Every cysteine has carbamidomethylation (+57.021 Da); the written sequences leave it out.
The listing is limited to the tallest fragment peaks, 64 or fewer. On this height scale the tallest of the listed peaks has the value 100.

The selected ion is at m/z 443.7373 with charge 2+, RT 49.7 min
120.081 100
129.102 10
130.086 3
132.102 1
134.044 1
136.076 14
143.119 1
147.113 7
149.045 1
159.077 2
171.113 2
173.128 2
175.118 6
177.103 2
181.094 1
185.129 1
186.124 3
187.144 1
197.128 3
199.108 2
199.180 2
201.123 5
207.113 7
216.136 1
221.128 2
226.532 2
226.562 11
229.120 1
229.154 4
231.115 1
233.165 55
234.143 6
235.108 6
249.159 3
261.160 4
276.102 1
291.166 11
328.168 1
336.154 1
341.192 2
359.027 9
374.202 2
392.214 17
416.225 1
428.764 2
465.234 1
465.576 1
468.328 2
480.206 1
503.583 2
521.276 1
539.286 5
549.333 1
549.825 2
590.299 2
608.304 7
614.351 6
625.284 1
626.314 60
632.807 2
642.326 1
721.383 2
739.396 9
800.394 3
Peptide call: FISFTGSK
Confidence: 0.99
PTMs: none
Chemical formula: C42H63N9O12
Theoretical neutral mass: 885.4596 Da
Precursor error: +0.5 ppm
Matched intensity: 75%
Organism: Fervidobacterium changbaicum
Matched peaks: immonium F at 120.081 | y6 at 626.314 | a2 at 233.165 | y4 at 392.214 | y3 at 291.166 | y1-H2O at 129.102 | y7 at 739.396 | int SF-CO at 207.113 | y1 at 147.113 | y6-H2O at 608.304 | int SF at 235.108 | y2 at 234.143 | int IS at 201.123 | y5 at 539.286 | b2 at 261.160 | y1-NH3 at 130.086 | int IS-CO at 173.128 | y4-H2O at 374.202 | y7-H2O at 721.383 | int TG at 159.077 | y2-H2O at 216.136 | int SFT at 336.154 | y5-H2O at 521.276

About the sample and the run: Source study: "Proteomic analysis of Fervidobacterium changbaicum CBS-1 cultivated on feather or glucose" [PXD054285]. The sample was sourced from Fervidobacterium changbaicum. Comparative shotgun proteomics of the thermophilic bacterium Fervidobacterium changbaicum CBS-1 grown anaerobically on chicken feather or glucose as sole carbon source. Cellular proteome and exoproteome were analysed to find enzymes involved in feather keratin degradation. Recorded for this sample: strain: CBS-1; genome: CP026721. Enzyme: trypsin. Measurements were performed with Orbitrap Exploris 480 as the instrument.